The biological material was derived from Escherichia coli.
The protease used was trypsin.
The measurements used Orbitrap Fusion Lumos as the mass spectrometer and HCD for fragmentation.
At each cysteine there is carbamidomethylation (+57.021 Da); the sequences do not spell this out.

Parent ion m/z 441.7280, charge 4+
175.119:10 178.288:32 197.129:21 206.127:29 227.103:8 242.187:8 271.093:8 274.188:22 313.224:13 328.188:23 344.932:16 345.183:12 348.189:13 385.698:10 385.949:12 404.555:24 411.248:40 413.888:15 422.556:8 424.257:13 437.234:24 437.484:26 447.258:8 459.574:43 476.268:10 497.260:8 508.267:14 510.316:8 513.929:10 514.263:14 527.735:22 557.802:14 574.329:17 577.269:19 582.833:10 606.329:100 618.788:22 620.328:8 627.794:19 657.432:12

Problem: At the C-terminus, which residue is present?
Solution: It is arginine (R).

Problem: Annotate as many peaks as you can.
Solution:
175.119	y1 +R
274.188	y2 +V
411.248	y3 +H
206.127	y3(2+)
510.316	y4 +V
620.328	y10(2+)
413.888	y10(3+)
459.574	y11(3+) +H
344.932	y11(4+)
513.929	y12(3+) +Y
385.698	y12(4+)
527.735	b8(2+)
577.269	b9(2+) +V
627.794	b10(2+) +T
618.788	b10-H2O(2+)
197.129	a2
514.263	REEV internal
345.183	y11(4+) isotope
385.949	y12(4+) isotope

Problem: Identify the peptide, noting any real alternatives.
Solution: [Gln->pyro-Glu]-QLYHDREEVTVHVR (99%)